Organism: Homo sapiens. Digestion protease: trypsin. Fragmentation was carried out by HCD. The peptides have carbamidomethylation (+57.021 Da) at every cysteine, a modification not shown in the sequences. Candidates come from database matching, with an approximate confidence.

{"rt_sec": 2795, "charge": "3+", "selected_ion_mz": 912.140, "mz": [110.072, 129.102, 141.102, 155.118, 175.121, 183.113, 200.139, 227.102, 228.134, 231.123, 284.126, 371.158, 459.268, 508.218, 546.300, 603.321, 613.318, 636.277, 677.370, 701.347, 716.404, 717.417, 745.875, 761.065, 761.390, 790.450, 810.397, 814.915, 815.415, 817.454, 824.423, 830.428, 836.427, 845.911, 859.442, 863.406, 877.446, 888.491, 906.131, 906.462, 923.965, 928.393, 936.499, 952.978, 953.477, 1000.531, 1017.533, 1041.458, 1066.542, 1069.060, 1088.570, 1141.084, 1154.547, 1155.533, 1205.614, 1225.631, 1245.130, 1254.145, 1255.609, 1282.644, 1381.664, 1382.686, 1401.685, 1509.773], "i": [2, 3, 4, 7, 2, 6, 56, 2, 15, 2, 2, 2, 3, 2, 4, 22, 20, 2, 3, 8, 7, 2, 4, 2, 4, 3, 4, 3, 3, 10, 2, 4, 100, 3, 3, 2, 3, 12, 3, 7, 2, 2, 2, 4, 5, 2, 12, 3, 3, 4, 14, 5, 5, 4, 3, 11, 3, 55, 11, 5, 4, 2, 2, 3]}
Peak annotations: 175.121 y1 | 459.268 y4 | 546.300 y5 | 603.321 y6 | 716.404 y7 | 817.454 y8 | 888.491 y9 | 1017.533 y10 | 1088.570 y11 | 1225.631 y12 | 613.318 y12^2 | 677.370 y13^2 | 790.450 y15^2 | 936.499 y17^2 | 1000.531 y18^2 | 1069.060 y19^2 | 1141.084 y21^2 | 1205.614 y22^2 | 1254.145 y23^2 | 836.427 y23^3 | 228.134 b2 | 863.406 b8 | 1381.664 b12 | 1509.773 b13 | 859.442 b15^2 | 923.965 b16^2 | 1066.542 b19^2 | 1245.130 y23-H2O^2 | 814.915 b14-H2O^2 | 200.139 a2 | 906.131 precursor-H2O^3 | 906.462 precursor-NH3^3 | 227.102 int. PE | 284.126 int. PEG | 371.158 int. PEGS | 508.218 int. PEGSH | 636.277 int. PEGSHQ | 110.072 H immonium | 815.415 b14-H2O^2 isotope
Shortlist:
1. NIPEGSHQYELLKHAEATLGSGNLR - good, 90%
Elemental formula: C118H188N36O39
Theoretical neutral mass: 2733.3834 Da
Intensity explained: 81%